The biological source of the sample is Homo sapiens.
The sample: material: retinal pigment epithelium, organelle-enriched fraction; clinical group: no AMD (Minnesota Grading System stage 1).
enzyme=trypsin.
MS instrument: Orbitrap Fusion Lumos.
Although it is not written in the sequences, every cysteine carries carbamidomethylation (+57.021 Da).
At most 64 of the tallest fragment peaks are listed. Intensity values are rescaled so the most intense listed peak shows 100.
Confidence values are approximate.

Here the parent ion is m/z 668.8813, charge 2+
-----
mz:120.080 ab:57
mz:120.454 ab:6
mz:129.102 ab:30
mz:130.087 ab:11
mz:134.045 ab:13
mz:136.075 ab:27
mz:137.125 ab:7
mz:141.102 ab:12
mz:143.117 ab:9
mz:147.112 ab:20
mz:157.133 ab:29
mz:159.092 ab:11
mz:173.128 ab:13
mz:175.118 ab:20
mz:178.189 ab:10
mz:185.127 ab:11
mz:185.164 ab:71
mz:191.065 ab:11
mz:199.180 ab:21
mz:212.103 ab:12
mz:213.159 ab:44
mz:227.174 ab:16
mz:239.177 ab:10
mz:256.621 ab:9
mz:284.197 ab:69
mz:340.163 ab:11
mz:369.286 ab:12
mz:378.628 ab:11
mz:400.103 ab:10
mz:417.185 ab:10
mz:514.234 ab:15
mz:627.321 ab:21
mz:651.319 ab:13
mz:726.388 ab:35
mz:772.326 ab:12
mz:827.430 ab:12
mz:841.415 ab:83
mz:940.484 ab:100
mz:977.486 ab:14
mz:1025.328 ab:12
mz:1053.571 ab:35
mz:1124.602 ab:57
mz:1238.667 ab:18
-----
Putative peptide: LVAIVDVID(-h2o)QNR
Certainty: probable
Could also be: none close
Modifications: dehydration on D9; Elemental formula: C59H101N17O18; Calculated monoisotopic mass: 1335.7510 Da; Intensity explained: 57%; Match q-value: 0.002; Measured neutral mass: 1335.748 Da; Stretches of unproven order: L1-V2, D9-N11
Ion assignments:
157.133: internal AI-28
175.118: y1
185.127: internal AI
185.164: a2
213.159: b2
284.197: b3
514.234: y4
627.321: y5
726.388: y6
841.415: y7
940.484: y8
1053.571: y9
1124.602: y10